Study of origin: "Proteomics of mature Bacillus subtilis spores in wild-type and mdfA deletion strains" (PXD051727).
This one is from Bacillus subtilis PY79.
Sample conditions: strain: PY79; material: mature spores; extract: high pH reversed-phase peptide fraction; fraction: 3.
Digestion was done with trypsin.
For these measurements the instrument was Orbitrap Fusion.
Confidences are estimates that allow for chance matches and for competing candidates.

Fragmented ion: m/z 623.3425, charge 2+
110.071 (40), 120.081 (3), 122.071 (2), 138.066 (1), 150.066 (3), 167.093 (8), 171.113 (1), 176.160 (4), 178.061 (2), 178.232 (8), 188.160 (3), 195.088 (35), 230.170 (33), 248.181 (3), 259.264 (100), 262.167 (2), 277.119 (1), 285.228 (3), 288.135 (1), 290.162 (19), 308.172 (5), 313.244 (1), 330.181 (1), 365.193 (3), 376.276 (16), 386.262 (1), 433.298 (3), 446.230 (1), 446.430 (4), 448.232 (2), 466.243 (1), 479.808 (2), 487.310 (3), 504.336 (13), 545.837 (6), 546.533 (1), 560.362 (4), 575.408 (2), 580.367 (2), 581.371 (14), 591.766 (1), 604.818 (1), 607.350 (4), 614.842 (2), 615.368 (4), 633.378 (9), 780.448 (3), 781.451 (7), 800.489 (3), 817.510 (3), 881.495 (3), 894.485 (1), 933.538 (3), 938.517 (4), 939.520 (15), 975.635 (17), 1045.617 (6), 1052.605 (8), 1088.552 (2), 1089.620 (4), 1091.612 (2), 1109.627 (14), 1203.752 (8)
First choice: HGLGTFEQK(+229.16)
Confidence: 0.99
Next best: none in contention
Elemental formula: C53[13C]4H89N14[15N]O16; Calculated mass: 1244.6716 Da; Mass error: -0.9 ppm; Source protein: Uncharacterized protein YurZ (yurZ, O32166); Protein positions: 22-30; Protein's organism: Bacillus subtilis; Precursor neutral mass: 1244.670 Da
Peak identities:
110.071 40 immonium H
120.081 3 immonium F
122.071 2 ?
138.066 1 ?
150.066 3 ?
167.093 8 a2
171.113 1 ?
176.160 4 ?
178.061 2 ?
178.232 8 ?
188.160 3 ?
195.088 35 b2
230.170 33 tag ion
248.181 3 ?
259.264 100 ?
262.167 2 ?
277.119 1 ?
285.228 3 ?
288.135 1 ?
290.162 19 b3-H2O
308.172 5 b3
313.244 1 ?
330.181 1 ?
365.193 3 b4
376.276 16 y1
386.262 1 ?
433.298 3 ?
446.230 1 ?
446.430 4 ?
448.232 2 b5-H2O
466.243 1 b5
479.808 2 ?
487.310 3 y2-NH3
504.336 13 y2
545.837 6 ?
546.533 1 ?
560.362 4 ?
575.408 2 ?
580.367 2 ?
581.371 14 ?
591.766 1 ?
604.818 1 ?
607.350 4 ?
614.842 2 ?
615.368 4 y3-H2O
633.378 9 y3
780.448 3 y4
781.451 7 ?
800.489 3 ?
817.510 3 ?
881.495 3 y5
894.485 1 ?
933.538 3 ?
938.517 4 y6
939.520 15 ?
975.635 17 ?
1045.617 6 ?
1052.605 8 ?
1088.552 2 ?
1089.620 4 ?
1091.612 2 ?
1109.627 14 ?
1203.752 8 ?